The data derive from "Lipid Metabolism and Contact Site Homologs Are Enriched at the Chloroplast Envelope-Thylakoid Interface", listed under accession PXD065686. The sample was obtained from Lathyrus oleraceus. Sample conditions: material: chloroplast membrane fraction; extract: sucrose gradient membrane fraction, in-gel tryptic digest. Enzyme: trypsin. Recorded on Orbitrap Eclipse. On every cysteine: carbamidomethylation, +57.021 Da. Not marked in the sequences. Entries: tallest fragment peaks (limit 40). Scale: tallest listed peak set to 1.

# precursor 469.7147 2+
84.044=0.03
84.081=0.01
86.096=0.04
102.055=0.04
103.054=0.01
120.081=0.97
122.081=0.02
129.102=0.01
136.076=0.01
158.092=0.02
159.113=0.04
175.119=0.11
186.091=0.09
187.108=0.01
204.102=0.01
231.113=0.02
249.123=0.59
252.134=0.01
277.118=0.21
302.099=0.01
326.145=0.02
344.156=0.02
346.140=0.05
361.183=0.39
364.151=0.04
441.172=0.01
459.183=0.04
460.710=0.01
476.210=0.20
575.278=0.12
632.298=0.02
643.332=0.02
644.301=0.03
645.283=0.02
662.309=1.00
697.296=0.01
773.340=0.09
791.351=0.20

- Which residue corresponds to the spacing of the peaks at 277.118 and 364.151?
  The spacing comes out at 87.033. That corresponds to serine (S), residue mass 87.032.

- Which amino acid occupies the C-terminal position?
  R = arginine.

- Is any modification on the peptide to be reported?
  The answer is no.

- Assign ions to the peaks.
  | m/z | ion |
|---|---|
| 175.119 | y1 +R |
| 361.183 | y3 +GE |
| 476.210 | y4 +D |
| 575.278 | y5 +V |
| 662.309 | y6 +S |
| 791.351 | y7 +E |
| 277.118 | b2 +FE |
| 364.151 | b3 +S |
| 158.092 | y1-NH3 |
| 344.156 | y3-NH3 |
| 459.183 | y4-NH3 |
| 644.301 | y6-H2O |
| 645.283 | y6-NH3 |
| 773.340 | y7-H2O |
| 346.140 | b3-H2O |
| 249.123 | a2 |
| 460.710 | p-H2O²⁺ |
| 159.113 | internal-SV-CO |
| 187.108 | internal-SV |
| 302.099 | internal-DGE |
| 84.044 | immonium E-H2O |
| 102.055 | immonium E |
| 120.081 | immonium F |

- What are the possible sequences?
  * FESVDGER [0.99]

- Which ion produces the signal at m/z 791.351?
  m/z 791.351 is due to y7, that is, the last 7 residues (ESVDGER), charge 1+.

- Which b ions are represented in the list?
  b2 and b3.

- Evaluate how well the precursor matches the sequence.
  The error is +0.8 ppm, given a calculated m/z of 469.7143.

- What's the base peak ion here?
  m/z 662.309 represents y6, namely the last 6 residues (SVDGER), charge 1+.